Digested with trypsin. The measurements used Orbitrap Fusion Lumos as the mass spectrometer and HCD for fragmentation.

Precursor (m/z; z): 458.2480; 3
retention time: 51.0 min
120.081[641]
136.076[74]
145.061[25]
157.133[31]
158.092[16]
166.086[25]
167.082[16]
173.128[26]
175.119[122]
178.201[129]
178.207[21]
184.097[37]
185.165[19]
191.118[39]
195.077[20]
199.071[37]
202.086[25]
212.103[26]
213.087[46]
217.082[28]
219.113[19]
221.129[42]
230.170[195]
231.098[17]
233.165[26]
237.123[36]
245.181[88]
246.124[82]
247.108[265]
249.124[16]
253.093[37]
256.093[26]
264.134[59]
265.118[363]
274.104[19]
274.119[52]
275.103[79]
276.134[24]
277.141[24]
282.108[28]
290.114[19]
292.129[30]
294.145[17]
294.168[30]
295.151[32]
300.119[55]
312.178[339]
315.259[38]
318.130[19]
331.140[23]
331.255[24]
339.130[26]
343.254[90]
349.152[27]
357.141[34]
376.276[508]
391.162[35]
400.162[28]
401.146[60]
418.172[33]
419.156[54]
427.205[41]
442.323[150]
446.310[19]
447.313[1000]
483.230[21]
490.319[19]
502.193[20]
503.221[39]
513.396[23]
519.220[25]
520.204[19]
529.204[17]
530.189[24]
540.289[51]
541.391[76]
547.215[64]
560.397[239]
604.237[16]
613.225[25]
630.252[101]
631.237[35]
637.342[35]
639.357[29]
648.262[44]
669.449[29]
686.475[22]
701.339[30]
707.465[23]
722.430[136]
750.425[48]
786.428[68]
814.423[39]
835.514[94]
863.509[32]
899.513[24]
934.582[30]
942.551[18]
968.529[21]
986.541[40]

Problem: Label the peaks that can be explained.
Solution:
376.276  y1
447.313  y2
560.397  y3
707.465  y4
292.129  b2
349.152  b3
274.119  b2-H2O
275.103  b2-NH3
331.140  b3-H2O
418.172  b4-H2O
419.156  b4-NH3
547.215  b5-H2O
648.262  b6-H2O
264.134  a2
145.061  int. GS
199.071  int. SE-H2O
213.087  int. ET-H2O
217.082  int. SE
221.129  int. TF-CO
231.098  int. ET
249.124  int. TF
256.093  int. GSE-H2O
274.104  int. GSE
300.119  int. SET-H2O
318.130  int. SET
120.081  imm. F
136.076  imm. Y
230.170  intact tag

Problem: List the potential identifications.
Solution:
1. QYGSETFLAK(+229.16) | secure, 99%